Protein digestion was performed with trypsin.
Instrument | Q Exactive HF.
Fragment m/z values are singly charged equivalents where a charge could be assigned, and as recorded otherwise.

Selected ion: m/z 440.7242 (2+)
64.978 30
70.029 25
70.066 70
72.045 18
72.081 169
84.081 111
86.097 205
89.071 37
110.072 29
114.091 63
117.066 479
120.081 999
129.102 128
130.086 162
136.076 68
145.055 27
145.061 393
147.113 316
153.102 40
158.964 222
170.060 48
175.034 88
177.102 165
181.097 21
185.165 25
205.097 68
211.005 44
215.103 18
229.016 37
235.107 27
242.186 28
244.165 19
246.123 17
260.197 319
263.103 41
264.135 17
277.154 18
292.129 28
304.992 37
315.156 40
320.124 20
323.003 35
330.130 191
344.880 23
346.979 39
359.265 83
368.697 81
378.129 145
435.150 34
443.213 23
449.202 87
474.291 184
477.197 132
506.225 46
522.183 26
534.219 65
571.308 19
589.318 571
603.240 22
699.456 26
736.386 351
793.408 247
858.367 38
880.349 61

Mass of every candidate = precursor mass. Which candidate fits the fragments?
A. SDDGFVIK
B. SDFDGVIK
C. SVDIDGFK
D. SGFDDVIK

Best fit: D
The counts of b and y ions that match are 5 for A, 5 for B, 2 for C and 11 for D.

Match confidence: 0.99
Fragment assignments:
imm V: 72.081
imm K-NH3: 84.081
imm L/I: 86.097
a2: 117.066
imm F: 120.081
y1-H2O: 129.102
y1-NH3: 130.086
b2: 145.061
y1: 147.113
int. GF-CO: 177.102
int. GF: 205.097
int. DV: 215.103
int. FD-CO: 235.107
y2-H2O: 242.186
y2: 260.197
int. FD: 263.103
a3: 264.135
b3: 292.129
int. GFD: 320.124
int. DDV: 330.130
y3: 359.265
y6(2+): 368.697
int. FDD: 378.129
int. GFDD: 435.150
int. DDVI: 443.213
y4: 474.291
int. FDDV: 477.197
b5: 522.183
y5-H2O: 571.308
y5: 589.318
b6-H2O: 603.240
y6: 736.386
y7: 793.408